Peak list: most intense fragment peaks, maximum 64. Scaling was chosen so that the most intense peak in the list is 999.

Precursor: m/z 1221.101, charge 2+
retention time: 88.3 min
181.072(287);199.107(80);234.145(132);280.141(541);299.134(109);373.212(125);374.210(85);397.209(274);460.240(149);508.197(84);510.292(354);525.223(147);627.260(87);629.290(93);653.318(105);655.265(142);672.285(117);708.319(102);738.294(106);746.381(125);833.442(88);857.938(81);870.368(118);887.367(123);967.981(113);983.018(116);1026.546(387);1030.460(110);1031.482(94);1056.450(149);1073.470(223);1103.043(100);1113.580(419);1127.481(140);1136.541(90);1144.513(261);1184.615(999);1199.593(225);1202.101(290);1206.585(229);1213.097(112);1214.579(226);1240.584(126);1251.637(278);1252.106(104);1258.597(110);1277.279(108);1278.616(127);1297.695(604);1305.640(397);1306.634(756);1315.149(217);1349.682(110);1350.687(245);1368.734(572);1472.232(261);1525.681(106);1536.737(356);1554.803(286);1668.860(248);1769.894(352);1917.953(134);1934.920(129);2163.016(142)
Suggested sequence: (carb)-HVMNFTNWAIASGSSTALLYSK [firm, 99%]
Modifications: carbamylation on the N-terminus; Calculated mass: 2440.1845 Da; Intensity explained: 52%; Protein: E3 ubiquitin-protein ligase TRIM33 (TRIM33, Q9UPN9); Protein's organism: Homo sapiens; Precursor neutral mass: 2440.187 Da; Residues the ladder does not order: M3-N4, G13-L18, S21-K22
Explained peaks: {"y12": 1184.615, "y13": 1297.695, "y14": 1368.734, "b2": 280.141, "y11": 1113.580, "y10": 1026.546, "y4": 510.292, "y17": 1769.894, "b1": 181.072, "y15": 1554.803, "y3": 397.209, "b9": 1144.513, "y16": 1668.860, "b8": 1073.470, "b8-NH3": 1056.450, "b4": 525.223, "b5-NH3": 655.265, "b9-NH3": 1127.481, "y2": 234.145, "b7": 887.367, "b7-NH3": 870.368, "b5": 672.285, "b12(2+)": 708.319, "b4-NH3": 508.197}

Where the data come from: The origin of the sample is Homo sapiens. Experimental condition: strain: U2OS; treatment: untreated; time: 0 h; extract: His10-SUMO-2 conjugate purification (denaturing). Digested with trypsin. Fragmented using HCD.